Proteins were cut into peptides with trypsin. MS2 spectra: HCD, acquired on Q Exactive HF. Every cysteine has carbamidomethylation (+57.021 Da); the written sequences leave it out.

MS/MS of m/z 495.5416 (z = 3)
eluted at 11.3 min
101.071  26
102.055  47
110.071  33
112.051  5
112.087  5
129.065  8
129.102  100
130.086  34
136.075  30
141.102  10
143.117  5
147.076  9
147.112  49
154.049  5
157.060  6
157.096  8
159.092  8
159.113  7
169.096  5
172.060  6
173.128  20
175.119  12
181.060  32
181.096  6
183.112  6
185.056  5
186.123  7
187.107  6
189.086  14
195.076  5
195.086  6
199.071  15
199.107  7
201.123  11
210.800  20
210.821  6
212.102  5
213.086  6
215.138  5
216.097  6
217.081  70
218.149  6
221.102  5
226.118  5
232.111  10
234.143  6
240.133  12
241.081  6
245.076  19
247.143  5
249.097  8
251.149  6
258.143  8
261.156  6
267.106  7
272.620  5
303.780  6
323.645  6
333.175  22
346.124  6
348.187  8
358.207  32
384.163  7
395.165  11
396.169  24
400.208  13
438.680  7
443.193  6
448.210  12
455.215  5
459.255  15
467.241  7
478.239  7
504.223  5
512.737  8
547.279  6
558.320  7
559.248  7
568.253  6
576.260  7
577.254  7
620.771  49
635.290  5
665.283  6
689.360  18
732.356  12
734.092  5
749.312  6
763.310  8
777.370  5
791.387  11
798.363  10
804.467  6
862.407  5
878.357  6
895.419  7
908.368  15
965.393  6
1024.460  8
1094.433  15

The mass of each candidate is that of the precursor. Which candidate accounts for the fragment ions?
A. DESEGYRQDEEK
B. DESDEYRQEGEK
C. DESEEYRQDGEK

C, that is, DESEEYRQDGEK.

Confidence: confident, 99%
Peak annotations: 101.071 imm. Q; 102.055 imm. E; 112.087 imm. R-NH3; 129.102 y1-H2O; 130.086 y1-NH3; 136.075 imm. Y; 147.112 y1; 217.081 a2; 245.076 b2; 258.143 y2-H2O; 333.175 y3; 346.124 int(ESE); 448.210 y4; 504.223 y8-NH3(2+); 512.737 y8(2+); 568.253 y9-H2O(2+); 576.260 y5; 577.254 y9(2+); 620.771 y10(2+); 732.356 y6; 895.419 y7; 1024.460 y8